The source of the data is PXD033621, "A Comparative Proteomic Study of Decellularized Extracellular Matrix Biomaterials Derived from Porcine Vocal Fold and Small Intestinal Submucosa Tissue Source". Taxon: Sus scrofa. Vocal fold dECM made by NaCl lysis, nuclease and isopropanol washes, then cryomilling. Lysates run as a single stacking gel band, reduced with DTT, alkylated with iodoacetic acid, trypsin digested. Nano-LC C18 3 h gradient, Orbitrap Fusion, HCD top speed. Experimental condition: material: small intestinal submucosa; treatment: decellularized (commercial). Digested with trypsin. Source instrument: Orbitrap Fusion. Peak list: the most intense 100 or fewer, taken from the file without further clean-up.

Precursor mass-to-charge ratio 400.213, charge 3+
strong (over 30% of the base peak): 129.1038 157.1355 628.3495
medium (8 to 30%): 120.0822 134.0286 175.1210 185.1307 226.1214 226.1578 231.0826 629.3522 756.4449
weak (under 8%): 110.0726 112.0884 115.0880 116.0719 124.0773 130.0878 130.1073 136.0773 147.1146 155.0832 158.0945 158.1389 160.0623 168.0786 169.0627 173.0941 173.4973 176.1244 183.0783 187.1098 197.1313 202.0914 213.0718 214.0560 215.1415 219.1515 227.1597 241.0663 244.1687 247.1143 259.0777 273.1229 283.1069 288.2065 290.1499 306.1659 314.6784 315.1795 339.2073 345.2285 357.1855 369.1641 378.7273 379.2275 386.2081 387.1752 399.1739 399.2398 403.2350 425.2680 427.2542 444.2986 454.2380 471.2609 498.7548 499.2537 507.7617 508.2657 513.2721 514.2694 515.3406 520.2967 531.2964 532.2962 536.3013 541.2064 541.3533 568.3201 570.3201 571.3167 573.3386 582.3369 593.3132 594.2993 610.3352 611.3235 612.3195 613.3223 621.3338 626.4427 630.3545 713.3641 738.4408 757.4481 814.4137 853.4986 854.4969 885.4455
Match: ALC[Carboxymethyl]PKPQIDR
Probability: 0.99
Other candidates: -
Matched intensity: 67%
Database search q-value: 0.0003
Precursor neutral mass: 1197.617 Da
Order not fixed by the main ion series: A1-L2
Interpreted peaks:
ion	m/z
R-NH3 immonium	112.0884
a2+	157.1355
y1-NH3+	158.0945
a2+ M+1	158.1389
y1+	175.1210
y1+ M+1	176.1244
b2+	185.1307
PQ internal	226.1214
PK internal	226.1578
PK internal M+1	227.1597
C[Carboxymethyl]P-CO internal	231.0826
C[Carboxymethyl]P internal	259.0777
y2-NH3+	273.1229
y2+	290.1499
y5-NH3++	306.1659
y5++	314.6784
y5++ M+1	315.1795
PQI internal	339.2073
y6++	378.7273
y6++ M+1	379.2275
y3-NH3+	386.2081
C[Carboxymethyl]PK internal	387.1752
y3+	403.2350
y7++	427.2542
PQID internal	454.2380
y8-H2O++	498.7548
y8-H2O++ M+1	499.2537
y8++	507.7617
y8++ M+1	508.2657
y4-NH3+	514.2694
y4+	531.2964
y4+ M+1	532.2962
y5-H2O+	610.3352
y5-NH3+	611.3235
y5+	628.3495
y5+ M+1	629.3522
y5+ M+2	630.3545
y6-H2O+	738.4408
y6+	756.4449
y6+ M+1	757.4481
y7+	853.4986
y7+ M+1	854.4969